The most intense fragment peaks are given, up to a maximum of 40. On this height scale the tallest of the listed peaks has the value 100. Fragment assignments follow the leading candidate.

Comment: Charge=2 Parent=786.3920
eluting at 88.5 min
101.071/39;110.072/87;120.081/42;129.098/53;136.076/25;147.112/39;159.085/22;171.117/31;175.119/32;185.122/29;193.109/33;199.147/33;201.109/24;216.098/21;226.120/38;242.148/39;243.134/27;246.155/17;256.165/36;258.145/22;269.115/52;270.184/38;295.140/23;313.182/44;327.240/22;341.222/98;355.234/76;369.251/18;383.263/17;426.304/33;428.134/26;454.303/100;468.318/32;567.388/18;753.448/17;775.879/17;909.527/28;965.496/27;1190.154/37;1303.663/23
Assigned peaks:
immonium H: 110.072
immonium Q: 101.071
y1: 147.112
y11: 1303.663
y2-NH3: 258.145
Leading candidate: HMELESELQSLQK
Probability: 60%

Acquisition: This sample is of Gallus gallus origin. Sample details: strain: specific-pathogen-free White Leghorn; material: spleen; time: 4 days post-infection. Cleavage enzyme: trypsin. The mass spectrometer used for acquisition was Q Exactive.